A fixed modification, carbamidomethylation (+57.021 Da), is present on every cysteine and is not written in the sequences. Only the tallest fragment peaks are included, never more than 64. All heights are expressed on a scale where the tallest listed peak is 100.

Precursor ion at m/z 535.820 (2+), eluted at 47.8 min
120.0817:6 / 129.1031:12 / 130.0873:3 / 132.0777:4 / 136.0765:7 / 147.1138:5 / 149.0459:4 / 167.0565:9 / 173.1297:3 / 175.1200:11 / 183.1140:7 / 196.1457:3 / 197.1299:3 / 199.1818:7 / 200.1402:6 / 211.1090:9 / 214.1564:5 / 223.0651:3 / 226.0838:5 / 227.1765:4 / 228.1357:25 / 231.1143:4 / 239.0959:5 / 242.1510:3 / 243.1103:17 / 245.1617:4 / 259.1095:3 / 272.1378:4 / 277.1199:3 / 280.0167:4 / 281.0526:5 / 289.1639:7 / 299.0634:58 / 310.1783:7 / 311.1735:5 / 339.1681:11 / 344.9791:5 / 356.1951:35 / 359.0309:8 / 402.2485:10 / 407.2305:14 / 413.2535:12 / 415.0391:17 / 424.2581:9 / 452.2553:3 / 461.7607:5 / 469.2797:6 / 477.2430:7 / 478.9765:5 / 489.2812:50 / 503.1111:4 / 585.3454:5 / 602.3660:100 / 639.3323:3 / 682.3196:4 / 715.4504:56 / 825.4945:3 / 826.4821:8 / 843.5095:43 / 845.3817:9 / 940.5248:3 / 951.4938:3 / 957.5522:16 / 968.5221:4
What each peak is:
* 175.1200 = y1
* 199.1818 = int(IL-CO)
* 200.1402 = a2
* 211.1090 = b2-NH3
* 214.1564 = int(QI-CO)
* 227.1765 = int(IL)
* 228.1357 = b2
* 242.1510 = int(QI)
* 243.1103 = int(NQ)
* 272.1378 = y2-NH3
* 289.1639 = y2
* 339.1681 = b3-NH3
* 356.1951 = b3
* 402.2485 = y3
* 413.2535 = y7-H2O²⁺
* 452.2553 = b4-NH3
* 469.2797 = b4
* 489.2812 = y4
* 602.3660 = y5
* 715.4504 = y6
* 825.4945 = y7-H2O
* 826.4821 = y7-NH3
* 843.5095 = y7
* 940.5248 = y8-NH3
* 957.5522 = y8
Proposed sequence: INQILSLNR, fairly confident, 90%
PTMs: none
Chemical formula: C46H83N15O14
Calculated mass: 1069.6244 Da
Explained intensity: 62%
Order not fixed by the main ion series: none

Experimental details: The sample was taken from Homo sapiens. Fragment ions were generated by HCD.